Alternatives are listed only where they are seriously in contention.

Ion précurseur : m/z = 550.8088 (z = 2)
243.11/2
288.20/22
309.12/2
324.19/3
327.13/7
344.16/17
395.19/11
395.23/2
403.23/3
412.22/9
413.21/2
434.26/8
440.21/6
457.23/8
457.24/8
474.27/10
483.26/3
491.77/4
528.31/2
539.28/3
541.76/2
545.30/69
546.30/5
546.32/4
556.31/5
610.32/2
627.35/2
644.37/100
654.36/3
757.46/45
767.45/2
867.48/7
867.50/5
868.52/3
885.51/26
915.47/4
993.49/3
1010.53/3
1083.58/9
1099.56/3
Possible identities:
  TNQLVAADLR, probability 99%
Mods: none
Elemental formula: C46H81N15O16
Calculated mass: 1099.5986 Da
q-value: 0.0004
Peptide ends: one end was not made by the enzyme
Ions assigned:
288.20 y2
327.13 b3-NH3
344.16 b3
403.23 y3
434.26 y8-H2O(2+)
440.21 b4-NH3
457.24 b4
474.27 y4
491.77 y9-NH3(2+)
528.31 a5
539.28 b5-NH3
545.30 y5
556.31 b5
610.32 b6-NH3
627.35 b6
644.37 y6
757.46 y7
867.50 y8-H2O
885.51 y8

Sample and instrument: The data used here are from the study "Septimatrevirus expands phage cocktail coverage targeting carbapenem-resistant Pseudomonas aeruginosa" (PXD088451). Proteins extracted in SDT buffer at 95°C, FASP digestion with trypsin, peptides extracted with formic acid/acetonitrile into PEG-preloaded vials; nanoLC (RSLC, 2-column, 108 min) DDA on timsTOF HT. The proteins underwent trypsin digestion. Spectrometer: timsTOF HT.